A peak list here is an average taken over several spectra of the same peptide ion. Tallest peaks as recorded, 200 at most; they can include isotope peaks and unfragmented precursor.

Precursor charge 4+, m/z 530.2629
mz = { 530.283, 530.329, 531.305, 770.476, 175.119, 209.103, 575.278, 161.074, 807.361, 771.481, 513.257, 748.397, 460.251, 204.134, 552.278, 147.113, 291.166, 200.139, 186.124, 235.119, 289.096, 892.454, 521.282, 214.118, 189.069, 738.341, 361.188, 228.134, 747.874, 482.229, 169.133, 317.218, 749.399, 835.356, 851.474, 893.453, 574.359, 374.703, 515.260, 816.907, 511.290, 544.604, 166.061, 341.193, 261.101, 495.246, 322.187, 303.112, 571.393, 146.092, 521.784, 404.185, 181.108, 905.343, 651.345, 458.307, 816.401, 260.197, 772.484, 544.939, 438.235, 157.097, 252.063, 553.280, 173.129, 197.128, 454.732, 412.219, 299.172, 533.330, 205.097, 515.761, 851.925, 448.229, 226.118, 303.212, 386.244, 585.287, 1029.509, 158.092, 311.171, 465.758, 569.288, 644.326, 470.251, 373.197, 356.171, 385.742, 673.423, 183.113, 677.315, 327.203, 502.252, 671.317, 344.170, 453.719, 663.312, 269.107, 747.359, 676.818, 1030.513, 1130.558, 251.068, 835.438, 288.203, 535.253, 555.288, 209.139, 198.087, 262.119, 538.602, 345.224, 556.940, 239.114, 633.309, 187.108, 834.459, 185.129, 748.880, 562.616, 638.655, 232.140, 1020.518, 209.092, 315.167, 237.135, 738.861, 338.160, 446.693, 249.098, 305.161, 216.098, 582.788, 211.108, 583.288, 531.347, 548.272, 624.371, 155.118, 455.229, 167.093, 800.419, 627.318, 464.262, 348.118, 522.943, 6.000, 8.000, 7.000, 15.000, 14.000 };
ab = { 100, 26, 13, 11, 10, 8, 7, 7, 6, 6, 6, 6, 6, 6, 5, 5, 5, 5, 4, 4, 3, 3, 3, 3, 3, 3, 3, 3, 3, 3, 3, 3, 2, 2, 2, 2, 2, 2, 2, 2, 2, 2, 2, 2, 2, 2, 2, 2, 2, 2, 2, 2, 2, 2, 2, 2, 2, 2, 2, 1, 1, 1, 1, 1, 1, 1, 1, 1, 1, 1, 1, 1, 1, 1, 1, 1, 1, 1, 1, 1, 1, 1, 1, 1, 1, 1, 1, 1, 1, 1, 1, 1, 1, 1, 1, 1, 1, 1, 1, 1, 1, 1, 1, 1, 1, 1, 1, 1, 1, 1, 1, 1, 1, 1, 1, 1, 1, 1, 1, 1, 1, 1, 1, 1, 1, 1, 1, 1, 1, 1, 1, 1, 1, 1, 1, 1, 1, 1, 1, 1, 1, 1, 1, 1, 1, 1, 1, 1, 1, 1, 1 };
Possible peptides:
#1 GMNLAHGGHLTHGSPVNFSGK, firm, 99%
Bond coverage: 17 of 20
Order not shown by the fragments: G1-M2, H9-L10
Fragment ions: 161.074: a2, 748.397: y7, 204.134: y2, 552.278: y5, 147.113: y1, 291.166: y3, 186.124: y2-H2O, 892.454: y9, 189.069: b2, 738.341: b8, 361.188: int(VNF), 747.874: y15^2, 749.399: y7 iso1, 893.453: y9 iso1, 374.703: y7^2, 515.260: y10^2, 816.907: y16^2 iso1, 544.604: y16^3, 322.187: int(LAH), 303.112: b3, 651.345: y6, 816.401: y16^2, 544.939: y16^3 iso1, 438.235: y4, 553.280: y5 iso1, 454.732: y18^4, 299.172: int(NLA), 515.761: y10^2 iso1, 851.925: y17^2, 1029.509: y10, 311.171: int(PVN), 677.315: b14-NH3^2, 676.818: b14-H2O^2, 1030.513: y10 iso1, 1130.558: y11, 835.438: y8, 535.253: y5-NH3, 187.108: y2-NH3, 211.108: y4-NH3^2

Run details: Organism of origin: Escherichia coli. The peptide ions were fragmented by HCD.